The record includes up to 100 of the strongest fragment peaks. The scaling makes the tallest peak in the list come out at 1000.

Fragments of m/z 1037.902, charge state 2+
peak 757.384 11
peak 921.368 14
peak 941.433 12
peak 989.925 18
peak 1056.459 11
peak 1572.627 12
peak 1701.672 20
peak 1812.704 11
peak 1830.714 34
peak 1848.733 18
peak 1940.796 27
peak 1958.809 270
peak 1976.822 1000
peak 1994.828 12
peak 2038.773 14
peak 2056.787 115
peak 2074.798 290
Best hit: ERDKEVS(ph)DDEEEEEEK (90%)
Mods: phosphorylation on S7
Molecular formula: C78H124N21O43P
Explained intensity: 21%
Bond coverage: 2 of 15
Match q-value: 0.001
From protein: Histidine kinase/HSP90-like ATPase domain-containing protein (A0A913WZW4)
Protein's organism: Exaiptasia diaphana
Residues whose order the peaks leave open: E1-V6, S7-D9, E10-K16
Matched peaks: {"921.368": "y7", "757.384": "b6", "941.433": "b8-H3PO4", "1056.459": "b9-H3PO4", "1572.627": "b13-H3PO4", "1701.672": "b14-H3PO4", "1830.714": "b15-H3PO4", "2074.798": "p"}

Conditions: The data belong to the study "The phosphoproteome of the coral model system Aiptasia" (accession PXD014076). Derived from Exaiptasia diaphana. Urea lysis, FASP trypsin/Lys-C digestion, high pH reversed-phase fractionation, TiO2 phosphopeptide enrichment, nanoLC on C18 with Q Exactive HF (DDA) or Orbitrap Fusion Lumos (DIA). Sample conditions: material: whole anemones; extract: TiO2 phosphopeptide enrichment after high pH fractionation. The peptides result from digestion with trypsin. These are deconvoluted peaks, so an ion of higher charge, the precursor included, can appear at its 1+ m/z.